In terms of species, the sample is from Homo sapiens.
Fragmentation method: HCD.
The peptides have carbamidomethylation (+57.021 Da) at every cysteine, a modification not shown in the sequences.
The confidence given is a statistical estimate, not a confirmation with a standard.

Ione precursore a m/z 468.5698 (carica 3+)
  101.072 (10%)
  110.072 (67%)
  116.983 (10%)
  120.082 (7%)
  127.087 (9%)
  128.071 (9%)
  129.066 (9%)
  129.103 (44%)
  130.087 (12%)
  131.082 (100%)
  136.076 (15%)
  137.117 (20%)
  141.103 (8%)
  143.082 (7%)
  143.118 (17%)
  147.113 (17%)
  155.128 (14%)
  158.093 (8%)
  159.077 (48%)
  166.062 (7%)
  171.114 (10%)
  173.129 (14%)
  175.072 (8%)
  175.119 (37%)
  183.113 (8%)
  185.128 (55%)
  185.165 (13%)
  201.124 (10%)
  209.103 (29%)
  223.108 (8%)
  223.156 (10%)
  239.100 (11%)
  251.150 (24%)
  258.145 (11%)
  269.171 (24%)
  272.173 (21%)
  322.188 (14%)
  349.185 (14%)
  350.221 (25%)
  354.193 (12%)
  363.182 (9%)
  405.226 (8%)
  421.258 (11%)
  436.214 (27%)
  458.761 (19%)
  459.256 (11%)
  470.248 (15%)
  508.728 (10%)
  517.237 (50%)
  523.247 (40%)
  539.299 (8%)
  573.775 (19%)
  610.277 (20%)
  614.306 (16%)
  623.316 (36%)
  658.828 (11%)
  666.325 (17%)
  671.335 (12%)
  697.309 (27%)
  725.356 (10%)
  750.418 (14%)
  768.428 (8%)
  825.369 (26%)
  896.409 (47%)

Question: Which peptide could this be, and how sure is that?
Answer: SAVLHAQSSSSSSR
Conf.: secure, 99%

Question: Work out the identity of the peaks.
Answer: 175.12 y1 +R; 349.19 y3 +SS; 436.21 y4 +S; 523.25 y5 +S; 610.28 y6 +S; 697.31 y7 +S; 825.37 y8 +Q; 896.41 y9 +A; 517.24 y10^2+ +H; 573.78 y11^2+ +L; 623.32 y12^2+ +V; 658.83 y13^2+ +A; 159.08 b2 +SA; 258.15 b3 +V; 354.19 b7^2+; 158.09 y1-17; 508.73 y10-17^2+; 614.31 y12-18^2+; 131.08 a2; 143.12 int(AV-28); 171.11 int(AV); 175.07 int(SS); 209.10 int(HA); 223.16 int(LH-28); 251.15 int(LH); 322.19 int(LHA); 350.22 int(VLH); 421.26 int(AVLH); 101.07 imm(Q); 110.07 imm(H)

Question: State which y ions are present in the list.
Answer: y1, y3, y4, y5, y6, y7, y8, y9, y10, y11, y12 and y13.

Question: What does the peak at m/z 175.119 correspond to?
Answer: The signal at m/z 175.119 corresponds to y1, namely the last residue (R), charge 1+.

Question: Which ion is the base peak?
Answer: That peak, m/z 131.082, is a2: the first 2 residues (SA), charge 1+, minus CO.